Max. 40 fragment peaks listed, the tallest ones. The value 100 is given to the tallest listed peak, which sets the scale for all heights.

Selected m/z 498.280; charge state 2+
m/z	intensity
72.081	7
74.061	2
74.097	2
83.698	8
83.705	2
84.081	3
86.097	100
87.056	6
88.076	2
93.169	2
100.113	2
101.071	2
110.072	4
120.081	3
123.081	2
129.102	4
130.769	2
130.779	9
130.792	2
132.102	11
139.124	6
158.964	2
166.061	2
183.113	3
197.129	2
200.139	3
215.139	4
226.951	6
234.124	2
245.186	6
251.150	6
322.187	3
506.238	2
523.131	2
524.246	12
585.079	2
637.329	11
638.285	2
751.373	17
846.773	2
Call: IHASDLNLL (very high, 99%)
Modified residues: none
Theoretical neutral mass: 994.5447 Da
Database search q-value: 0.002
From protein: Death-associated protein kinase 1 (DAPK1, P53355)
Order not shown by the fragments: I1-H2, S4-D5
Fragment ions: 86.10 (immonium L/I); 751.37 (b(7)); 524.25 (b(5)); 637.33 (b(6)); 132.10 (y(1)); 87.06 (immonium N); 251.15 (b(2)); 245.19 (y(2)); 110.07 (immonium H); 322.19 (b(3)); 506.24 (b(5)-H2O)

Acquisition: Source organism: Homo sapiens. Conditions of this sample: material: leukemic blasts; clinical group: acute myeloid leukemia; extract: MHC class I peptides. These peptides were analyzed without prior protease digestion. Spectra from Q Exactive HF.